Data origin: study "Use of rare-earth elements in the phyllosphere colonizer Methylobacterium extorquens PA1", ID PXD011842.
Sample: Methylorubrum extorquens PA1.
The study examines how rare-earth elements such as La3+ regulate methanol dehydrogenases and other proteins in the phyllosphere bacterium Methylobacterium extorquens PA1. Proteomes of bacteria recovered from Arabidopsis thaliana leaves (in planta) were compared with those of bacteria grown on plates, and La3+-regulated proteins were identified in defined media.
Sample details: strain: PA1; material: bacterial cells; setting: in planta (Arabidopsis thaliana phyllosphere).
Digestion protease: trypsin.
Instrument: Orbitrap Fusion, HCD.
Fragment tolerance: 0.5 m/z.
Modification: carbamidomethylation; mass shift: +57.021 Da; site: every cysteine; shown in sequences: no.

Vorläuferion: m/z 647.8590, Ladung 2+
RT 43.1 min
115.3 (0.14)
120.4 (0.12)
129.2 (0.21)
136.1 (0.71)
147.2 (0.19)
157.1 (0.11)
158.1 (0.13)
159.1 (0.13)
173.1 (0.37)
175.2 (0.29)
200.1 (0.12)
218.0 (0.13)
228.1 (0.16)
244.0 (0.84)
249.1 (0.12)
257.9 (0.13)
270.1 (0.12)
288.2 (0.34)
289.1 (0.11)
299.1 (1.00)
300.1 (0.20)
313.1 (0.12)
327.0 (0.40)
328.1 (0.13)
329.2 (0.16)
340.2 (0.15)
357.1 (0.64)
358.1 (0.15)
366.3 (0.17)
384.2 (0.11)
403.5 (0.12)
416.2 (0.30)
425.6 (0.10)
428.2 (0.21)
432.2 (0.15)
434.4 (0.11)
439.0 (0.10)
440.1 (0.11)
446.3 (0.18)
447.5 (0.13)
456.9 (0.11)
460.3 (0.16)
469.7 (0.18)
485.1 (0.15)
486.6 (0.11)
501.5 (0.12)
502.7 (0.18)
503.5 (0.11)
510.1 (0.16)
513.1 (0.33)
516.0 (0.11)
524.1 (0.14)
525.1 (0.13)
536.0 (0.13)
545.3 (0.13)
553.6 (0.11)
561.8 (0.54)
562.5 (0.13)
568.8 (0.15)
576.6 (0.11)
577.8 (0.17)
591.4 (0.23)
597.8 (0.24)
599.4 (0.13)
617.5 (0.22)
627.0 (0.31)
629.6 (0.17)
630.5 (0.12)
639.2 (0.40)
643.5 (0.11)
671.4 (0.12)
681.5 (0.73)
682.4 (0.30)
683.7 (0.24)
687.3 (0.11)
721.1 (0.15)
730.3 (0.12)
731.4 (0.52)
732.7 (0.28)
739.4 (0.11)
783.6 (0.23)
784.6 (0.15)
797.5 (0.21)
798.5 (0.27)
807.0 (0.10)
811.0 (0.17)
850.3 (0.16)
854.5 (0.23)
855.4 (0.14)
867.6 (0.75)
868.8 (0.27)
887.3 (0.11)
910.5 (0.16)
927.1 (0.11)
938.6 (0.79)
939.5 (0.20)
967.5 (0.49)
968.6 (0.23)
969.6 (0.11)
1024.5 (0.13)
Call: [Carbamyl]-EALAGEPRPLAK (highly likely)
Mods: carbamylation on the N-terminus
Elemental formula: C56H95N17O18
Calculated mass: 1293.7041 Da
Mass error: -0.5 ppm
Cleavages seen: 7 of 11
Stretches of unproven order: P7-A11
Peak assignments: 129.2 y1-H2O, 147.2 y1, 173.1 b1, 244.0 b2, 329.2 a3, 357.1 b3, 358.1 b3+i, 428.2 b4 or y4, 434.4 y8^2 or b8^2, 485.1 b5, 561.8 y11^2, 639.2 prec-H2O^2, 681.5 y6, 682.4 y6+i, 867.6 y8, 868.8 y8+i, 938.6 y9, 939.5 y9+i